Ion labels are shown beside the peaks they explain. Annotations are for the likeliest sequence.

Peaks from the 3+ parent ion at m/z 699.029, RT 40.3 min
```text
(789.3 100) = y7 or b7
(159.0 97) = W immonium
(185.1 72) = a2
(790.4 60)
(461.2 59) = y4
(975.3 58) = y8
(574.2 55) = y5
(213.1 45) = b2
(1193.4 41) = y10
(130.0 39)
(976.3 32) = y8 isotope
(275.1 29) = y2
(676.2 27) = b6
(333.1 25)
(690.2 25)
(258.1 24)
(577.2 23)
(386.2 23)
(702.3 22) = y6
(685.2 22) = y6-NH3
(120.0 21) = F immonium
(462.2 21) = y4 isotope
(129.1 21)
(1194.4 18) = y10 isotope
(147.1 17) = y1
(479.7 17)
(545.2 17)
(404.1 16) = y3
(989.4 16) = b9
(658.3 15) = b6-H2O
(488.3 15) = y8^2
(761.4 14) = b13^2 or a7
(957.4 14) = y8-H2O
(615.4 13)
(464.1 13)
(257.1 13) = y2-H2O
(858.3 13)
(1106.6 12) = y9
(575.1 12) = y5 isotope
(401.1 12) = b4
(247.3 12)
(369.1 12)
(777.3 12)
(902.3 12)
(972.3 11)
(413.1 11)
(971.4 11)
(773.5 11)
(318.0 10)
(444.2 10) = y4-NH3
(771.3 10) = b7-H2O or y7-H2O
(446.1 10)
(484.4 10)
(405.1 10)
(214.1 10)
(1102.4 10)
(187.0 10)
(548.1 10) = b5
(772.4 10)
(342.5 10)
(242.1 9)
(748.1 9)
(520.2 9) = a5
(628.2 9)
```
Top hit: VLMGFQILSMWSQLGEQK
Confidence: almost certain
Not ruled out: none in contention
Modifications: none; Formula: C95H151N23O26S2; Calculated monoisotopic mass: 2094.0642 Da; From protein: Sponge, isoform E (spg, Q9VAS8); Residues: 1058-1075; Organism: Drosophila melanogaster; Order not shown by the fragments: V1-L2, M3-G4, W11-S12

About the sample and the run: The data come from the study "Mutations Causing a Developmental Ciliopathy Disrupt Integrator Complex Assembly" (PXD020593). Organisms in this study: Drosophila melanogaster and Homo sapiens. Digestion of the proteins employed trypsin. MS/MS acquired on Orbitrap Fusion. The fragment scans are low resolution (about ±0.5 m/z).